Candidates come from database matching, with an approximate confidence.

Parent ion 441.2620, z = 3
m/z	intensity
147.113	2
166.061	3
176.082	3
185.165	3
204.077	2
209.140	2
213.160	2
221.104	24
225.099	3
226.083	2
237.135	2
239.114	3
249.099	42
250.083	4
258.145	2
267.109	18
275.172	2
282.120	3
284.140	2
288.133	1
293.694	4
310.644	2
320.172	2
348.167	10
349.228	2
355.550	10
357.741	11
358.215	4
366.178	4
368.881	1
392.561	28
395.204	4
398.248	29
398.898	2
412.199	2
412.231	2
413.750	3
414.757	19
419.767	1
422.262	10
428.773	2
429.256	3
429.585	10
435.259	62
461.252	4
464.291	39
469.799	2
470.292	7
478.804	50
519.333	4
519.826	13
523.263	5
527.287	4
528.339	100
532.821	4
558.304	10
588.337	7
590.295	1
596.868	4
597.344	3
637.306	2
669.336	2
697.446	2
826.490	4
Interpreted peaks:
147.11	y1
185.17	int VI-28
209.14	int HV-28
213.16	int VI
237.14	int HV
239.11	a2
249.10	b2-18
267.11	b2
348.17	b3-18
349.23	y6-17^2
357.74	y6^2
366.18	b3
398.25	y10^3
413.75	y7-17^2
422.26	y7^2
435.26	p-18^3
461.25	b4-18
469.80	y8-18^2
470.29	y8-17^2
478.80	y8^2
519.33	y9-18^2
519.83	y9-17^2
528.34	y9^2
588.34	b10^2
590.30	b5-18
596.87	y10^2
697.45	y6-17
826.49	y7-17
Proposed sequence: EHVIEALRRAK - 99%
Modified residues: none
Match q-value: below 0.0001
Observed mass: 1320.764 Da
Residues whose order the peaks leave open: A6-A10
Likely co-fragmented peptide: SHGLQNQPWQK/3 at m/z 441.56, with b2 225.10, y2 275.17, b3 282.12, b4 395.20, b5 523.26, y4 558.30, b6 637.31

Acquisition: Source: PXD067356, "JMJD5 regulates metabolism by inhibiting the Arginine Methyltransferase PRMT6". Species in the dataset: Homo sapiens and Mus musculus. Sample conditions: genotype: JMJD5 wild type. The protein sample was treated with trypsin for digestion. MS/MS on Orbitrap Fusion Lumos, fragmentation by HCD.